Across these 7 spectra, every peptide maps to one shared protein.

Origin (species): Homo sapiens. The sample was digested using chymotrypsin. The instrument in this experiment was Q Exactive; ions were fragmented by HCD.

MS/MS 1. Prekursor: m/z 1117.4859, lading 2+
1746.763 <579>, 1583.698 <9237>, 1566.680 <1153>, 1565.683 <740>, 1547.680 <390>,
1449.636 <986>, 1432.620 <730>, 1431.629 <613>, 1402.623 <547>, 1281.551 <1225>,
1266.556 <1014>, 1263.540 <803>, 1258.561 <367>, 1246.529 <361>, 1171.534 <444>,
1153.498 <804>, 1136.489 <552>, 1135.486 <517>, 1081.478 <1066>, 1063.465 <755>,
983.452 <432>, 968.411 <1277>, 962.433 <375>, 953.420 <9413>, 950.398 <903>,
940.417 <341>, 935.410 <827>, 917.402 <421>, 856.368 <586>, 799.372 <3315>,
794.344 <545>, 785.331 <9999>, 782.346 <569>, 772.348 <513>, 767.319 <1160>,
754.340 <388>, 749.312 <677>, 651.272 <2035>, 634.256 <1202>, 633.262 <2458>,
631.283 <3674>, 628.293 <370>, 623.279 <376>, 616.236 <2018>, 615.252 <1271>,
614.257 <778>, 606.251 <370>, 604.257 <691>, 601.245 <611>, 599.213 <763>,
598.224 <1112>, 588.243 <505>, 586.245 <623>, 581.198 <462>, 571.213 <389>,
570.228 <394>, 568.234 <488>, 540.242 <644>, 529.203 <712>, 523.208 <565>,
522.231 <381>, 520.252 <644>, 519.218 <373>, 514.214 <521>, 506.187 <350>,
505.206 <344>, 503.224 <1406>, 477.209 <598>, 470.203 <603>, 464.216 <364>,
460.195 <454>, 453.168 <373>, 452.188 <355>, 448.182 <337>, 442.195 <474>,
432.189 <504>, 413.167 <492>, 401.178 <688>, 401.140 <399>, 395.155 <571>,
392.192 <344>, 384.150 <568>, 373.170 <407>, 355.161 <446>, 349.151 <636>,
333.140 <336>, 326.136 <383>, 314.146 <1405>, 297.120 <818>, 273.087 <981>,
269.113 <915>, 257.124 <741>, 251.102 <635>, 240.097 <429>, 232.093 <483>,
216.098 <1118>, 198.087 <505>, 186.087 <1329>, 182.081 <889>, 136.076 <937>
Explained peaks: 182.081 is y1 +Y, 269.113 is y2 +S, 326.136 is y3 +G, 413.167 is y4 +S, 514.214 is y5 +T, 601.245 is y6 +S, 785.331 is y8 +PS, 856.368 is y9 +A, 953.420 is y10 +P, 1081.478 is y11 +Q, 1266.556 is y13 +GQ, 1583.698 is y16 +PGY, 1746.763 is y17 +Y, 186.087 is b2 +GQ, 314.146 is b3 +Q, 401.178 is b4 +S, 651.272 is b6 +SY, 968.411 is b9 +PGY, 1153.498 is b11 +GQ, 1281.551 is b12 +Q, 1449.636 is b14 +PA, 251.102 is y2-H2O, 395.155 is y4-H2O, 767.319 is y8-H2O, 935.410 is y10-H2O, 1063.465 is y11-H2O, 1565.683 is y16-H2O, 1566.680 is y16-NH3, 297.120 is b3-NH3, 384.150 is b4-NH3, 470.203 is b5-H2O, 633.262 is b6-H2O, 950.398 is b9-H2O, 1135.486 is b11-H2O, 1263.540 is b12-H2O, 1431.629 is b14-H2O, 1432.620 is b14-NH3, 623.279 is a6, 940.417 is a9, 198.087 is QS-H2O internal, 216.098 is QS internal, 232.093 is SGS internal, 257.124 is QQ internal, 333.140 is STSG internal, 349.151 is YGQ internal, 373.170 is PSST internal, 477.209 is YGQQ internal, 503.224 is PGYGQ internal, 631.283 is PGYGQQ internal, 136.076 is Imm-Y, 1136.489 is b11-H2O isotope
Candidate sequences: {"GQQSSYPGYGQQPAPSSTSGSY": "99%"}

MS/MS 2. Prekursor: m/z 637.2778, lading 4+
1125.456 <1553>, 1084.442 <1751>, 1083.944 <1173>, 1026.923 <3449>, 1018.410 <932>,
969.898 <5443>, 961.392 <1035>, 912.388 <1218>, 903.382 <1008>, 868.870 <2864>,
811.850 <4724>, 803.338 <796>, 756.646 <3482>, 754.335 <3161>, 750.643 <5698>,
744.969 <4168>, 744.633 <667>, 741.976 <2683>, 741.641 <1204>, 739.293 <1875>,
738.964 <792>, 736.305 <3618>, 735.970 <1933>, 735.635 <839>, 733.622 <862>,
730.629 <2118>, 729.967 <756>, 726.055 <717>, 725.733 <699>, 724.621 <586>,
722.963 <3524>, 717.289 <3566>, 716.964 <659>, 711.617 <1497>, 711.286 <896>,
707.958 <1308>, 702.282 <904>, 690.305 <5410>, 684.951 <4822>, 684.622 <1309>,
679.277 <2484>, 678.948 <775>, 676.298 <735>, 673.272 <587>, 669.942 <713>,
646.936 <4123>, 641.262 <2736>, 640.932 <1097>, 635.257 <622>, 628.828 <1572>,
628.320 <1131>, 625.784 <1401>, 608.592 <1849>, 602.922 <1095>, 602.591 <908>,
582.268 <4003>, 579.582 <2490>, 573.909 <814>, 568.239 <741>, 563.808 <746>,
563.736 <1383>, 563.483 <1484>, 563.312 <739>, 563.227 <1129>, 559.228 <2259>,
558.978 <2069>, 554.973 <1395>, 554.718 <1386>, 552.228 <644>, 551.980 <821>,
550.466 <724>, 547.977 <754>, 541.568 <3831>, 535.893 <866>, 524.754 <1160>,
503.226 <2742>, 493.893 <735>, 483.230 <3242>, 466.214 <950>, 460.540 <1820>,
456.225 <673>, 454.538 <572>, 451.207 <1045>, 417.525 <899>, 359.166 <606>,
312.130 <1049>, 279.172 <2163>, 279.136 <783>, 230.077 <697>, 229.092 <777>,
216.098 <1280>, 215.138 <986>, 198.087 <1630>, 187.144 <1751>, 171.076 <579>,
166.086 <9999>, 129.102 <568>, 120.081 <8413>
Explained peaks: 166.086 is y1 +F, 279.172 is y2 +I, 483.230 is b5, 456.225 is b9^2+, 524.754 is b10^2+ +H, 582.268 is b11^2+ +D, 625.784 is b12^2+ +S, 417.525 is b12^3+, 690.305 is b13^2+ +E, 460.540 is b13^3+, 754.335 is b14^2+ +Q, 503.226 is b14^3+, 811.850 is b15^2+ +D, 541.568 is b15^3+, 868.870 is b16^2+ +N, 579.582 is b16^3+, 912.388 is b17^2+ +S, 608.592 is b17^3+, 969.898 is b18^2+ +D, 646.936 is b18^3+, 1026.923 is b19^2+ +N, 684.951 is b19^3+, 1083.944 is b20^2+ +N, 722.963 is b20^3+, 756.646 is b21^3+ +T, 803.338 is b15-NH3^2+, 903.382 is b17-H2O^2+, 961.392 is b18-NH3^2+, 1018.410 is b19-NH3^2+, 1125.456 is b21-H2O^2+, 187.144 is TI-CO internal, 198.087 is NT-H2O internal, 215.138 is TI internal, 216.098 is NT internal, 229.092 is NN internal, 230.077 is DN internal, 120.081 is Imm-F, 1084.442 is b20^2+ isotope
Candidate sequences: {"GGPRDQGSRHDSEQDNSDNNTIF": "99%"}

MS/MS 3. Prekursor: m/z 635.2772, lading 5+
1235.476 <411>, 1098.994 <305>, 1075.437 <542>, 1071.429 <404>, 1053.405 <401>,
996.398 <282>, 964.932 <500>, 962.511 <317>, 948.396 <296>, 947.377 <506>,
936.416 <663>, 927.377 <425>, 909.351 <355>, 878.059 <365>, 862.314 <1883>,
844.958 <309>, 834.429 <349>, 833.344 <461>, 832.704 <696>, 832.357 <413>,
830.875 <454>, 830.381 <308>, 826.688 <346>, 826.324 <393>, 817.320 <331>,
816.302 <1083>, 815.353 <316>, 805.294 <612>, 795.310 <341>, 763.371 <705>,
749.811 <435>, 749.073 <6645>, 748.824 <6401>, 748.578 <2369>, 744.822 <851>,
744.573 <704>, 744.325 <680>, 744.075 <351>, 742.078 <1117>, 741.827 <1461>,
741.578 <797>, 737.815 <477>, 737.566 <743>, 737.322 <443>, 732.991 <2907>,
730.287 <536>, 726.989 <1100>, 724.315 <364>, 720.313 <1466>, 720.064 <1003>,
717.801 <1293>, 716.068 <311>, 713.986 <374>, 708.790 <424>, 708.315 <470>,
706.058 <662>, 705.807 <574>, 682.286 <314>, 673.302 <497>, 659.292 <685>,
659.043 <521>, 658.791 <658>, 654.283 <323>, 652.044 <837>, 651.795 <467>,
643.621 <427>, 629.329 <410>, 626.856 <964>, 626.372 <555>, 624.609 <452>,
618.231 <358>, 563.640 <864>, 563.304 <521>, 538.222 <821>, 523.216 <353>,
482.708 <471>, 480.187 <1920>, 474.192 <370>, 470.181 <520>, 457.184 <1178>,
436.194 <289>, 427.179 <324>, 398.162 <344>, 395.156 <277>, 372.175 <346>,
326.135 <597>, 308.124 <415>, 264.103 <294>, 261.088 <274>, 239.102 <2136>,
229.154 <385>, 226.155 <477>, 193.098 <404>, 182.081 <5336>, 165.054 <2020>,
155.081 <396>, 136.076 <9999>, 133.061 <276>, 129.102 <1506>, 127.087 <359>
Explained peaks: 182.081 is y1 +Y, 708.790 is y16^2+, 673.302 is b5, 833.344 is b6 +C(cam), 947.377 is b7 +N, 474.192 is b7^2+, 1075.437 is b8 +Q, 538.222 is b8^2+, 1235.476 is b9 +C(cam), 618.231 is b9^2+, 682.286 is b10^2+ +K, 717.801 is b11^2+ +A, 830.381 is b13^2+ +PK, 936.416 is b15^2+ +PD, 624.609 is b15^3+, 964.932 is b16^2+ +G, 643.621 is b16^3+, 713.986 is b19^3+ +PGG, 1098.994 is b20^2+ +G, 732.991 is b20^3+, 832.357 is b24^3+, 878.059 is b25^3+ +H, 805.294 is y8-NH3, 862.314 is y9-NH3, 480.187 is y10-NH3^2+, 816.302 is b6-NH3, 436.194 is PGGSH internal, 136.076 is Imm-Y, 830.875 is b13^2+ isotope
Candidate sequences: {"SWRNEC(cam)NQC(cam)KAPKPDGPGGGPGGSHMGGNY": "99%"}

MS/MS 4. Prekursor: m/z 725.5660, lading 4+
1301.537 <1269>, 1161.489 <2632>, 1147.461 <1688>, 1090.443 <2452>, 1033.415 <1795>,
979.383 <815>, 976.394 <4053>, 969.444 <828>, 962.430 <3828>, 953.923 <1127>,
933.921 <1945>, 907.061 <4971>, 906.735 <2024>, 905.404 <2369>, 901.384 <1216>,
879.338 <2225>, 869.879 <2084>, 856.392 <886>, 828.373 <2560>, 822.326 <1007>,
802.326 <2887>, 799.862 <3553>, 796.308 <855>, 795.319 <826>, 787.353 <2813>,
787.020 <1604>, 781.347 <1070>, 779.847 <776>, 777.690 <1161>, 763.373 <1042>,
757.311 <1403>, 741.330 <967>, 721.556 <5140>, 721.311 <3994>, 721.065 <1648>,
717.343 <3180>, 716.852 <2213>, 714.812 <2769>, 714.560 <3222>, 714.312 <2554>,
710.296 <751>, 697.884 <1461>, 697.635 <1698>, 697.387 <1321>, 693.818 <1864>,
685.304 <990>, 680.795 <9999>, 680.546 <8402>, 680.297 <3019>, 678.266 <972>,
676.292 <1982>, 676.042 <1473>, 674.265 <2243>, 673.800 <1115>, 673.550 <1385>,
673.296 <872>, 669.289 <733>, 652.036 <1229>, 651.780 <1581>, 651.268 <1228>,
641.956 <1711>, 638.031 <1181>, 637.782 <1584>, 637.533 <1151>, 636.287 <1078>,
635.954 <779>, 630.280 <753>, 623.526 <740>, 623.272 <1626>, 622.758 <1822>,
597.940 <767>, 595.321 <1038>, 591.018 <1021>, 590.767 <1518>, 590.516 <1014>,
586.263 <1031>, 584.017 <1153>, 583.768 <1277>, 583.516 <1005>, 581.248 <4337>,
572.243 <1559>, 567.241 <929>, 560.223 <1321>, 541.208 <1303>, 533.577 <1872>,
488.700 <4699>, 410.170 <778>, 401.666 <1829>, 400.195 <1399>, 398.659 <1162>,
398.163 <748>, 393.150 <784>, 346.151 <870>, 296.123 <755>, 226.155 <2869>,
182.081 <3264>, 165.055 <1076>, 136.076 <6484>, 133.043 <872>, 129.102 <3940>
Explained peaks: 182.081 is y1 +Y, 296.123 is y2 +N, 410.170 is y4 +GG, 541.208 is y5 +M, 678.266 is y6 +H, 822.326 is y8 +GS, 879.338 is y9 +G, 976.394 is y10 +P, 488.700 is y10^2+, 1033.415 is y11 +G, 1147.461 is y13 +GG, 622.758 is y14^2+ +P, 1301.537 is y15 +G, 651.268 is y15^2+, 757.311 is y17^2+ +PD, 869.879 is y19^2+ +PK, 969.444 is y21^2+ +KA, 400.195 is b3 +RNE, 560.223 is b4 +C(cam), 674.265 is b5 +N, 802.326 is b6 +Q, 401.666 is b6^2+, 1090.443 is b8 +C(cam)K, 1161.489 is b9 +A, 581.248 is b9^2+, 693.818 is b11^2+ +PK, 799.862 is b13^2+ +PD, 533.577 is b13^3+, 828.373 is b14^2+ +G, 905.404 is b16^2+ +PG, 933.921 is b17^2+ +G, 962.430 is b18^2+ +G, 641.956 is b18^3+, 741.330 is b22^3+, 787.020 is b23^3+ +H, 906.735 is b27^3+, 393.150 is b6-NH3^2+, 572.243 is b9-H2O^2+, 685.304 is b11-NH3^2+, 953.923 is b18-NH3^2+, 721.065 is parent-H2O^4+, 721.311 is parent-NH3^4+, 226.155 is PK internal, 133.043 is Imm-C(cam), 136.076 is Imm-Y, 721.556 is parent-NH3^4+ isotope, 787.353 is b23^3+ isotope
Candidate sequences: {"RNEC(cam)NQC(cam)KAPKPDGPGGGPGGSHMGGNY": "99%"}

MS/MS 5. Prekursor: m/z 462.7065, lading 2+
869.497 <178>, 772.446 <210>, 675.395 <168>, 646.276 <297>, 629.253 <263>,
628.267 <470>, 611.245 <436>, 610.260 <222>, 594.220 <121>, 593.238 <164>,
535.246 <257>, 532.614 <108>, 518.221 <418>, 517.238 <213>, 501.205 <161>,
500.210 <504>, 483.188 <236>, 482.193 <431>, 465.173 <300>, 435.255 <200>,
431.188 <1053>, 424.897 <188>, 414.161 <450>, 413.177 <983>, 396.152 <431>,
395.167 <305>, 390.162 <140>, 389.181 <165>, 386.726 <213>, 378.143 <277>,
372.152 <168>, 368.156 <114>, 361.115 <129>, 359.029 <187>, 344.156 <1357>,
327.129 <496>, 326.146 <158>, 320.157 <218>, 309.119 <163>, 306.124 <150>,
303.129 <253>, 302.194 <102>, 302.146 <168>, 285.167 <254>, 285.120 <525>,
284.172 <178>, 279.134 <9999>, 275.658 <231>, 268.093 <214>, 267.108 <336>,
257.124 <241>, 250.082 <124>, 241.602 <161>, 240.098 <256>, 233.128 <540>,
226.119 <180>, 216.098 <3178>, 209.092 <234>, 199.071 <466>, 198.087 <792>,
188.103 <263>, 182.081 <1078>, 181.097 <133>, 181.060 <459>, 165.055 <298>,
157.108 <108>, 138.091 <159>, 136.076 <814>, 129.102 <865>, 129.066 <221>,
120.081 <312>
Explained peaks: 182.081 is y1 +Y, 279.134 is y2 +P, 216.098 is b2 +SQ, 344.156 is b3 +Q, 431.188 is b4 +S, 518.221 is b5 +S, 646.276 is b6 +Q, 389.181 is y3-H2O, 390.162 is y3-NH3, 198.087 is b2-H2O, 199.071 is b2-NH3, 326.146 is b3-H2O, 327.129 is b3-NH3, 413.177 is b4-H2O, 414.161 is b4-NH3, 500.210 is b5-H2O, 628.267 is b6-H2O, 629.253 is b6-NH3, 188.103 is a2, 226.119 is QP internal, 257.124 is QQ internal, 285.120 is QSS-H2O internal, 303.129 is QSS internal, 136.076 is Imm-Y
Candidate sequences: {"SQQSSQPY": "99%"}

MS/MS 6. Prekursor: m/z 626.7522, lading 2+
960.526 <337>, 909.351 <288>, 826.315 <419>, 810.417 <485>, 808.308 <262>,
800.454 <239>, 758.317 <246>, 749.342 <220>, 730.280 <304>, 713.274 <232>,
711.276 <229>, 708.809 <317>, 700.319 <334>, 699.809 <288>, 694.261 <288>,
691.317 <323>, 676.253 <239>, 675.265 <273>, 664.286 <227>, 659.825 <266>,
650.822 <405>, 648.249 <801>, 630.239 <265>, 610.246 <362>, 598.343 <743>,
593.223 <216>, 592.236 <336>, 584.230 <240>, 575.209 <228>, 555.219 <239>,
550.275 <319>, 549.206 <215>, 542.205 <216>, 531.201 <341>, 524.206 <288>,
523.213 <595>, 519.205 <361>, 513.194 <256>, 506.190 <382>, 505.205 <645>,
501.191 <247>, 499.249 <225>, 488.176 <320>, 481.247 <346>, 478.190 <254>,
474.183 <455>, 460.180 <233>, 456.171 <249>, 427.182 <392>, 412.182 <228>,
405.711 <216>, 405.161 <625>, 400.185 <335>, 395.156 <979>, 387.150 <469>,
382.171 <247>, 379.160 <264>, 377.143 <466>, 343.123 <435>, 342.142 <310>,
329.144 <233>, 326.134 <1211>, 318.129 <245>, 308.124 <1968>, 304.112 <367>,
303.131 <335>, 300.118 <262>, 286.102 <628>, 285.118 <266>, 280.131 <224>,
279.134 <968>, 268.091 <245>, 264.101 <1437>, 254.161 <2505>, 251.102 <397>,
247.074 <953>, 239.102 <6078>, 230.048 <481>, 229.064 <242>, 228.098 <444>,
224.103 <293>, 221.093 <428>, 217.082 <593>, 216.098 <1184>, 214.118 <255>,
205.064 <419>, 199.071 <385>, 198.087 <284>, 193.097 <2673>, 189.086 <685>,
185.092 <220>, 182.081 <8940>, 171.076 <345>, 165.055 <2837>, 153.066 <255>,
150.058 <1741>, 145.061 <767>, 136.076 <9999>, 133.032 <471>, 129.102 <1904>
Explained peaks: 182.081 is y1 +Y, 239.102 is y2 +G, 326.134 is y3 +S, 427.182 is y4 +T, 542.205 is y5 +D, 145.061 is b2 +SG, 308.124 is b3 +Y, 395.156 is b4 +S, 523.213 is b5 +Q, 610.246 is b6 +S, 826.315 is b8 +TD, 221.093 is y2-H2O, 377.143 is b4-H2O, 505.205 is b5-H2O, 506.190 is b5-NH3, 592.236 is b6-H2O, 593.223 is b6-NH3, 694.261 is b7-NH3, 808.308 is b8-H2O, 909.351 is b9-H2O, 280.131 is a3, 171.076 is ST-H2O internal, 189.086 is ST internal, 198.087 is SQ-H2O internal, 199.071 is TD-H2O internal, 216.098 is SQ internal, 217.082 is TD internal, 251.102 is YS internal, 285.118 is SQS-H2O internal, 286.102 is STD-H2O internal, 300.118 is TDT-H2O internal, 303.131 is SQS internal, 304.112 is STD internal, 318.129 is TDT internal, 379.160 is YSQ internal, 405.161 is STDT internal, 136.076 is Imm-Y
Candidate sequences: {"SGYSQSTDTSGY": "99%"}

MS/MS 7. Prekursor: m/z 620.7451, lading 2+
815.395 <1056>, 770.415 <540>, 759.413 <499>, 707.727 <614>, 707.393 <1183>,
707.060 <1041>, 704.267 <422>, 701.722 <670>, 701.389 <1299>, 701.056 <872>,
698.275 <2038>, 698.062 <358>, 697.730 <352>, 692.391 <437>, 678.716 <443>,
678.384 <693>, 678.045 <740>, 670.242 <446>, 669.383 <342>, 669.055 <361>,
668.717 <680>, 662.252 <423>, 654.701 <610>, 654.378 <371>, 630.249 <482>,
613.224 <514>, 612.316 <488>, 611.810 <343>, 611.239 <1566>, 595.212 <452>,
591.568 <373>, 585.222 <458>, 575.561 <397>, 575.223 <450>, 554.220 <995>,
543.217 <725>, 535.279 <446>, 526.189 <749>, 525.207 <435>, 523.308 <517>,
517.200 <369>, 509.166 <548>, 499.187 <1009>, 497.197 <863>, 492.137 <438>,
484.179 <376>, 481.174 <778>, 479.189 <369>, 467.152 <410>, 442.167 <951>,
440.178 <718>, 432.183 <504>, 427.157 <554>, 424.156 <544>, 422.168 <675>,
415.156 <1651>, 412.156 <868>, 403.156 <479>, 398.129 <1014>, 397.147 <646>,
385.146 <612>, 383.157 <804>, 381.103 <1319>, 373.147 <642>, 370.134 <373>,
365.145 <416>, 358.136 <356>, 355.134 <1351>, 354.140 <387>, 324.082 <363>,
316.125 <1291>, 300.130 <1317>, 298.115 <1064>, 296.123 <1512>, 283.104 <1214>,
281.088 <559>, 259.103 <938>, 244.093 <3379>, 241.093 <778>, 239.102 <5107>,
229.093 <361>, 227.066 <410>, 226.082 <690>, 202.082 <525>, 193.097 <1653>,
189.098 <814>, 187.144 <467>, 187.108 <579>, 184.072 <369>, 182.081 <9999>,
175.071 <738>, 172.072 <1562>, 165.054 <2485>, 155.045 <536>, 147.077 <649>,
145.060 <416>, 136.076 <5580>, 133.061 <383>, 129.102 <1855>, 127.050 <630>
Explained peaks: 182.081 is y1 +Y, 239.102 is y2 +G, 296.123 is y3 +G, 383.157 is y4 +S, 440.178 is y5 +G, 497.197 is y6 +G, 554.220 is y7 +G, 611.239 is y8 +G, 698.275 is y9 +S, 172.072 is b2 +GN, 300.130 is b3 +Q, 415.156 is b4 +D, 543.217 is b5 +Q, 630.249 is b6 +S, 365.145 is y4-H2O, 422.168 is y5-H2O, 479.189 is y6-H2O, 155.045 is b2-NH3, 283.104 is b3-NH3, 397.147 is b4-H2O, 398.129 is b4-NH3, 525.207 is b5-H2O, 526.189 is b5-NH3, 613.224 is b6-NH3, 670.242 is b7-NH3, 127.050 is SG-H2O internal, 145.060 is SG internal, 184.072 is SGG-H2O internal, 202.082 is SGG internal, 229.093 is GGGG internal, 244.093 is QD internal, 259.103 is SGGG internal, 358.136 is NQD internal, 136.076 is Imm-Y
Candidate sequences: {"GNQDQSGGGGSGGY": "99%"}

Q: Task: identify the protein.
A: RNA-binding protein FUS (FUS, P35637).

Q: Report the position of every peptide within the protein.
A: SQQSSQPY (26-33), SGYSQSTDTSGY (39-50), GQQSSYPGYGQQPAPSSTSGSY (92-113), GNQDQSGGGGSGGY (195-208), GGPRDQGSRHDSEQDNSDNNTIF (266-288), SWRNECNQCKAPKPDGPGGGPGGSHMGGNY (439-468), RNECNQCKAPKPDGPGGGPGGSHMGGNY (441-468).

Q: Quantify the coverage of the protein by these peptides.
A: Of the 526 residues in the protein, the peptides cover 109, or 21%.